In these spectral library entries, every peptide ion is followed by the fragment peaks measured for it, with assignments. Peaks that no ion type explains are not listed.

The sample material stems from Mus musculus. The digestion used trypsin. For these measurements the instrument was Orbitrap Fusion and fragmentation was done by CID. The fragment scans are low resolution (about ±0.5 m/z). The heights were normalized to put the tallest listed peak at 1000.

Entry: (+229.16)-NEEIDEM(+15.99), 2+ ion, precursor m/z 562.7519
<pre>
#1 (166.06, 163) y(1)
#2 (277.15, 170) y(2)-H2O
#3 (295.18, 141) y(2)
#4 (344.36, 16) b(1)
#5 (392.18, 212) y(3)-H2O
#6 (410.20, 489) y(3)
#7 (473.35, 24) b(2)
#8 (505.27, 77) y(4)-H2O
#9 (523.33, 98) y(4)
#10 (553.81, 315) parent-H2O(2+)
#11 (602.42, 132) b(3)
#12 (697.49, 17) b(4)-H2O
#13 (715.48, 867) b(4)
#14 (716.62, 19) b(4) M+1
#15 (830.45, 426) b(5)
#16 (831.28, 16) b(5) M+1
#17 (959.55, 1000) b(6)
#18 (960.61, 47) b(6) M+1
</pre>
Estimated confidence: firm, 99%

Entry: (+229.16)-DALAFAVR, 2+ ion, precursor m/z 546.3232
<pre>
#1 (175.17, 60) y(1)
#2 (257.26, 29) y(2)-NH3
#3 (273.36, 145) y(5)-H2O(2+)
#4 (345.27, 1000) y(3) or b(1)
#5 (416.35, 37) b(2)
#6 (529.38, 27) b(3)
#7 (537.63, 38) parent-H2O(2+)
#8 (600.44, 40) b(4)
#9 (676.52, 53) y(6)
#10 (747.52, 859) y(7)
#11 (818.55, 105) b(6)
#12 (917.65, 102) b(7)
</pre>
Estimated confidence: firm, 99%

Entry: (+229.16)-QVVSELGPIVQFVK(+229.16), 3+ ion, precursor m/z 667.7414
<pre>
#1 (376.33, 1000) y(1)
#2 (377.32, 66) y(1) M+1
#3 (475.47, 763) y(2)
#4 (530.49, 214) y(7)(2+)
#5 (559.00, 112) y(8)(2+)
#6 (577.02, 98) b(9)(2+)
#7 (622.53, 465) y(3)
#8 (626.46, 524) b(10)(2+)
#9 (643.61, 129) b(4)
#10 (661.95, 157) parent-H2O(3+)
#11 (690.63, 198) b(11)(2+)
#12 (750.56, 375) y(4)
#13 (763.97, 635) b(12)(2+)
#14 (772.61, 99) b(5)
#15 (813.52, 449) b(13)(2+)
#16 (849.77, 87) y(5)
#17 (885.67, 124) b(6)
#18 (942.70, 165) b(7)
#19 (1251.88, 82) b(10)
</pre>
Estimated confidence: firm, 99%